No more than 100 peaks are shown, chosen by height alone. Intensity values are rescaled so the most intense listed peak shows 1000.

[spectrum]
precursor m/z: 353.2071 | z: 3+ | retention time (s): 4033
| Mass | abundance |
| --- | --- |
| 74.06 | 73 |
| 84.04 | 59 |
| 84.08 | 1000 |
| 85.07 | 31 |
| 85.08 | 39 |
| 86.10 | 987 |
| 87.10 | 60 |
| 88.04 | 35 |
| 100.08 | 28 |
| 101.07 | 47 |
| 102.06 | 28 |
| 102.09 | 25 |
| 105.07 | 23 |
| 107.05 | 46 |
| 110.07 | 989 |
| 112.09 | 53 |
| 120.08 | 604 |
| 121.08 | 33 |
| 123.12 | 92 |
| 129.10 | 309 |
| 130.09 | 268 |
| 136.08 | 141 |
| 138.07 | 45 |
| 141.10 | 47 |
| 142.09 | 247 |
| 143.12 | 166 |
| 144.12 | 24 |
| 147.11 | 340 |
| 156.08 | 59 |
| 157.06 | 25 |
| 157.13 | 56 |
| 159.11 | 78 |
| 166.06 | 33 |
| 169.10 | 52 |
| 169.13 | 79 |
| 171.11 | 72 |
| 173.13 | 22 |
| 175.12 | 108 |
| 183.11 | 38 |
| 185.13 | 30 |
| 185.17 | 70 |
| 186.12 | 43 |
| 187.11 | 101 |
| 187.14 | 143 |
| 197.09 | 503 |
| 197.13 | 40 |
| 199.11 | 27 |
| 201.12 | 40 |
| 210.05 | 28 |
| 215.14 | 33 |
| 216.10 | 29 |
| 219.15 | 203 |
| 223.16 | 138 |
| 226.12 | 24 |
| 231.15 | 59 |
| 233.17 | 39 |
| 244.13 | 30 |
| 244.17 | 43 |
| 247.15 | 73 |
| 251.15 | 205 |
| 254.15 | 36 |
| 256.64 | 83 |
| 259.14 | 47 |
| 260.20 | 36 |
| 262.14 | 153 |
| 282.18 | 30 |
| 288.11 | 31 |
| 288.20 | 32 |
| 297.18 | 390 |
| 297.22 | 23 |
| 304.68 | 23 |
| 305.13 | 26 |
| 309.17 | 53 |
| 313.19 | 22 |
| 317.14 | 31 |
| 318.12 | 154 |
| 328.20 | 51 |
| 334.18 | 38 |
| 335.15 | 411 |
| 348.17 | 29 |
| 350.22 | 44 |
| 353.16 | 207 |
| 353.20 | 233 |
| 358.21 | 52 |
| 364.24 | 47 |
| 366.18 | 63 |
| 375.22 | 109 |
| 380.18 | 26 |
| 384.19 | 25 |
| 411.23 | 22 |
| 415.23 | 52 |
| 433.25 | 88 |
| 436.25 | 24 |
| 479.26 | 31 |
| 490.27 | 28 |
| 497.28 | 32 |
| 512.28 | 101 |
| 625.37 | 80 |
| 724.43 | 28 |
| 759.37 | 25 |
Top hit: K[Carboxymethyl]FVIHIDK [favoured, 75%]; else another sequence or form [outside chance, 25%]
Neutral mass: 1056.599 Da
Assignments: 147.11 = y1+, 74.06 = y1++, 262.14 = y2+, 375.22 = y3+, 512.28 = y4+, 256.64 = y4++, 625.37 = y5+, 313.19 = y5++, 724.43 = y6+, 436.25 = y7++, 334.18 = b2+, 433.25 = b3+, 129.10 = y1-H2O+, 130.09 = y1-NH3+, 244.13 = y2-H2O+, 415.23 = b3-H2O+, 159.11 = a1+, 353.20 = prec+++, 350.22 = internal VIH, 364.24 = internal IHI, 366.18 = internal HID, 479.26 = internal IHID, 497.28 = internal FVIH, 84.08 = imm(K-NH3), 86.10 = imm(L/I), 88.04 = imm(D), 110.07 = imm(H), 120.08 = imm(F), 85.08 = imm(K-NH3) M+1, 87.10 = imm(L/I) M+1, 121.08 = imm(F) M+1

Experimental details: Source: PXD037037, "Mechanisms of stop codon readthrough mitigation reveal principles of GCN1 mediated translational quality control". Species in the dataset: Caenorhabditis elegans and Homo sapiens. The sample was digested using trypsin. Instrument: Q Exactive HF (fragmentation by HCD).